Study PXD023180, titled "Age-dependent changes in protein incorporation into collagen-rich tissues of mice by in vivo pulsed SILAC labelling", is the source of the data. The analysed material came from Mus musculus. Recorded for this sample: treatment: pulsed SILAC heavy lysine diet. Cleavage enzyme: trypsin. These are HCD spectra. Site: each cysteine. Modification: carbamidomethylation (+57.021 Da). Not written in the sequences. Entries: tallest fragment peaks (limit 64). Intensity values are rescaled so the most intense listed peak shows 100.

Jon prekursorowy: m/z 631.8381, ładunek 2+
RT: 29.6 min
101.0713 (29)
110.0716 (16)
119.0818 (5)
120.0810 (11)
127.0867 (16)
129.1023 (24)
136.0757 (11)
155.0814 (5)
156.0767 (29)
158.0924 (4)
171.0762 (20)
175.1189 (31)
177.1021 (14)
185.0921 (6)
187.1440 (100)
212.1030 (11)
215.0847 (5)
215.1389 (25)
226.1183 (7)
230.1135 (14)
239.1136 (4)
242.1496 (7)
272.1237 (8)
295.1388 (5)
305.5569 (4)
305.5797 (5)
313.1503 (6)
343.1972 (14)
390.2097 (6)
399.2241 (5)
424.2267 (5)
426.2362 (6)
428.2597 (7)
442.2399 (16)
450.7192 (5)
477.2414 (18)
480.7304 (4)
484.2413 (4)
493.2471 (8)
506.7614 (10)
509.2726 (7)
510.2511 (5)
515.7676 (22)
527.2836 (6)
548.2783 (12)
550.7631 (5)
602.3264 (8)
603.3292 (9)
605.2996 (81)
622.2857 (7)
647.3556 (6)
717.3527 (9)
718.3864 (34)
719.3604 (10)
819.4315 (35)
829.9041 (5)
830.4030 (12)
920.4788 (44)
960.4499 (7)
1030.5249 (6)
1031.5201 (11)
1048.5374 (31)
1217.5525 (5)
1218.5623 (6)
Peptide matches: {"TIQTTLGASSQR": "99%"}
PTMs: none
Elemental formula: C51H91N17O20
Error: -0.8 ppm
Cleavages seen: 9 of 11
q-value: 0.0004
Source protein: Scavenger receptor class A member 3 (Scara3, Q8C850)
Taxon: Mus musculus
Residues the ladder does not order: T1-I2, S10-Q11
Annotated peaks: 175.12: y1 +R, 390.21: y3 +SQ, 477.24: y4 +S, 548.28: y5 +A, 605.30: y6 +G, 718.39: y7 +L, 819.43: y8 +T, 920.48: y9 +T, 1048.54: y10 +Q, 215.14: b2 +TI, 343.20: b3 +Q, 158.09: y1-NH3, 1030.52: y10-H2O, 1031.52: y10-NH3, 515.77: y10-H2O(2+), 426.24: b4-H2O, 527.28: b5-H2O, 187.14: a2, 212.10: internal QT-H2O, 230.11: internal QT, 242.15: internal IQ, 101.07: immonium Q